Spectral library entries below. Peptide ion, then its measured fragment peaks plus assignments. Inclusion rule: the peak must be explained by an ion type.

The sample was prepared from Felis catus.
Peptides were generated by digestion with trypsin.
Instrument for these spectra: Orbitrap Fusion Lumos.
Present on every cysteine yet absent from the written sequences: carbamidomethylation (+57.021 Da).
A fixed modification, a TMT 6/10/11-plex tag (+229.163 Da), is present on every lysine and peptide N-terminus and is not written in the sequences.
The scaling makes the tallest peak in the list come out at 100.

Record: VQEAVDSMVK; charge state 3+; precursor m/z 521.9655
101.0705;4 immonium Q,102.0546;4 immonium E,104.0524;13 immonium M,215.1018;6 int(VD),230.1694;18 cleaved tag,284.1233;4 int(VDS-18),302.1349;4 int(VDS),329.2372;9 b1,376.2746;84 y1,457.2955;14 b2,
475.3425;100 y2,558.3436;6 a3,586.3377;59 b3,606.3817;20 y3,629.3801;6 a4,657.3745;89 b4,693.4142;22 y4,756.4421;20 b5,790.4313;7 y5-18,808.4398;25 y5,
871.4681;29 b6,907.5056;3 y6,940.4883;25 b7-18,958.5012;28 b7,1071.5243;6 b8-18,1089.5419;6 b8
Reliability: secure

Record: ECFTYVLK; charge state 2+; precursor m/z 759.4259
102.0543;6 immonium E,136.0750;31 immonium Y,230.1692;100 cleaved tag,331.2159;18 a1,359.2112;23 b1,376.2746;73 y1,489.3586;49 y2,519.2432;23 b2,588.4250;22 y3,638.3113;18 a3,
666.3099;22 b3,739.3622;9 a4,751.4884;18 y4,767.3569;22 b4,852.5370;22 y5,902.4213;12 a5,912.4054;12 b5-18,930.4182;43 b5,1001.4880;9 a6,1029.4860;48 b6,
1142.5712;21 b7,1159.6320;22 y7
Reliability: secure

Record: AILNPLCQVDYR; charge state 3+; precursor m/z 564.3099
133.0428;4 immonium C(cam),136.0755;9 immonium Y,175.1186;10 y1,183.1487;9 int(PL-28),211.1438;4 int(PL),230.1699;28 cleaved tag,289.0964;5 int(CQ),301.2079;8 b1,321.1549;4 y2-17,338.1820;53 y2,
386.2969;4 a2,414.2910;26 b2,453.2069;5 y3,525.7571;4 y8^2+,527.3753;25 b3,552.2747;4 y4,613.4200;5 a4,641.4178;100 b4,680.3363;8 y5,823.3427;4 y6-17,
824.3477;4 y6-17 13C,840.3652;65 y6,851.5566;4 b6,953.4499;7 y7
Reliability: secure